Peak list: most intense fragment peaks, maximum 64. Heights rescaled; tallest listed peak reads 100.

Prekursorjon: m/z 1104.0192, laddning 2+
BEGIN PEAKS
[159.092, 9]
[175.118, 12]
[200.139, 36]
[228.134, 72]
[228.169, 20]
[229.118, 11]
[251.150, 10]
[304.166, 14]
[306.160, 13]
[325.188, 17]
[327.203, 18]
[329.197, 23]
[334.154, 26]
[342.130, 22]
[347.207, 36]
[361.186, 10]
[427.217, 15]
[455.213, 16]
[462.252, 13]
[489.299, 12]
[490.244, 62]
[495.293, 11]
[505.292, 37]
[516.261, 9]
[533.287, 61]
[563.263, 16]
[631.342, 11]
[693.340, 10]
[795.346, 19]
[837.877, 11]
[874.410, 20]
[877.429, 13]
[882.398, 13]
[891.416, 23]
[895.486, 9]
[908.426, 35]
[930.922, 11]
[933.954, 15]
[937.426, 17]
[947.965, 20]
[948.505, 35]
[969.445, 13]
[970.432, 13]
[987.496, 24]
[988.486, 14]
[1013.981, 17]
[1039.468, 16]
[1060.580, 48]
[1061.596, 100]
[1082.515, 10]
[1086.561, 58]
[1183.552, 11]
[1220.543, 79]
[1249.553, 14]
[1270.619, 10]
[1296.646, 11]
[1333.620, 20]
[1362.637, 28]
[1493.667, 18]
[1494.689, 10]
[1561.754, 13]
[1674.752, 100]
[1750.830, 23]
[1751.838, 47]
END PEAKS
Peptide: AKFWPEDIPADLC[+57.0215]THLMY (prob. 0.99)
Matched intensity: 39% | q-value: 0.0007 | Precursor neutral mass: 2206.024 Da
What each peak is:
y14 1674.752
y10 1220.543
b4 533.287
a4 505.292
b2 200.139
b3 347.207
b8 987.496
b3-H2O 329.197
b15^2 891.416
int PED 342.130
y11 1333.620
b7 874.410
b16^2 947.965
y7 937.426
int PEDI 455.213
y4 563.263
int KFW 462.252
y14^2 837.877
y15^2 930.922
b11 1270.619
b4-NH3 516.261
immonium W 159.092

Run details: Origin (species): Nematostella vectensis. Enzyme: trypsin. Acquisition details: instrument Q Exactive, fragmentation HCD.